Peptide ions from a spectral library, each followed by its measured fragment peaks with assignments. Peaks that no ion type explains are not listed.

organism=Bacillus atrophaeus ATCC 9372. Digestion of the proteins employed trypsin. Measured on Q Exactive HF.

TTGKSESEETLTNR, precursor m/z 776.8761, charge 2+
> 186.123 629 (int. GK)
> 388.215 108 (b4)
> 475.247 177 (b5)
> 604.337 166 (y5)
> 647.314 131 (y11++)
> 675.829 378 (y12++)
> 733.372 159 (y6)
> 767.863 238 (parent-H2O++)
> 862.423 200 (y7)
> 949.458 407 (y8)
> 1078.493 292 (y9)
> 1147.505 115 (y10-H2O)
> 1165.530 999 (y10)
> 1350.650 122 (y12)
How sure: confident, 99%